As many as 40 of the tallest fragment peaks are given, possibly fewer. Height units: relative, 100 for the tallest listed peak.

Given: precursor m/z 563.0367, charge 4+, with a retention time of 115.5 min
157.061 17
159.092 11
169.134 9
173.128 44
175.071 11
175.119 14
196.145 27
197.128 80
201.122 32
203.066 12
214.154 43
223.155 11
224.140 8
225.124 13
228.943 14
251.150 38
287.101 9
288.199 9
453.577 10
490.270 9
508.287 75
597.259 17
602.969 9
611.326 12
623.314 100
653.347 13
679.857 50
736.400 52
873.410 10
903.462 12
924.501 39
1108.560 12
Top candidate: QLSDGNYIHLEDKLDGYLR
How sure: very strong
Alternatives: n/a
PTMs: none | Calculated monoisotopic mass: 2248.1124 Da | Mass error: +2.3 ppm | Bond coverage: 9 of 18 | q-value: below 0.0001 | Taxon: Caenorhabditis elegans | Observed mass: 2248.118 Da
What each peak is:
157.061 17 ?
159.092 11 ?
169.134 9 ?
173.128 44 internal-LS-CO
175.071 11 internal-SD-CO
175.119 14 y1
196.145 27 ?
197.128 80 ?
201.122 32 internal-LS
203.066 12 internal-SD
214.154 43 a2
223.155 11 internal-IH-CO
224.140 8 b2-H2O
225.124 13 b2-NH3
228.943 14 ?
251.150 38 internal-IH
287.101 9 internal-DGN
288.199 9 y2
453.577 10 y11^3
490.270 9 ?
508.287 75 y4
597.259 17 b6-H2O
602.969 9 ?
611.326 12 y10^2
623.314 100 y5
653.347 13 ?
679.857 50 y11^2
736.400 52 y6
873.410 10 b8-H2O
903.462 12 y15^2
924.501 39 ?
1108.560 12 y9

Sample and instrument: This one is from Caenorhabditis elegans. Experimental condition: material: whole animals, neuronal proteins labelled by TurboID; genotype: pan-neuronal pkc-1(A160E) gain of function; pan-neuronal TurboID; time: young adult; extract: streptavidin-enriched proteins, total peptides. The proteins had been digested by trypsin. Peptides were fragmented with HCD and the spectra were recorded on Q Exactive HF.